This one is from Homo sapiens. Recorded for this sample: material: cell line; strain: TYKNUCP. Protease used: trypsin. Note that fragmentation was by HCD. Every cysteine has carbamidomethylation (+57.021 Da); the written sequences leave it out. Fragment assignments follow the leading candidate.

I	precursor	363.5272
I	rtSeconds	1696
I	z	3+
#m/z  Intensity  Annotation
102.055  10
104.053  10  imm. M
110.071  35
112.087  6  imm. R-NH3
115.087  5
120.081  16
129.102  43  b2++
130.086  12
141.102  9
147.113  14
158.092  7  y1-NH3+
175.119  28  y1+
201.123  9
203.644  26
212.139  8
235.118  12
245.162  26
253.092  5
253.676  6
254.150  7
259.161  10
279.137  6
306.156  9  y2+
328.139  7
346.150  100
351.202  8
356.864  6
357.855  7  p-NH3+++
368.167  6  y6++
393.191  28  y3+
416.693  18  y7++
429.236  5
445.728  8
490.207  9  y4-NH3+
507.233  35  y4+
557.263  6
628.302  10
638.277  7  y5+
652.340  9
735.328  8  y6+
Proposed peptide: KKPPMNSMR (0.99)
Formula: C45H81N15O12S2
Calculated mass: 1087.5631 Da
Source protein: RNA-binding protein EWS (EWSR1, Q01844)
Organism: Homo sapiens
Precursor neutral mass: 1087.560 Da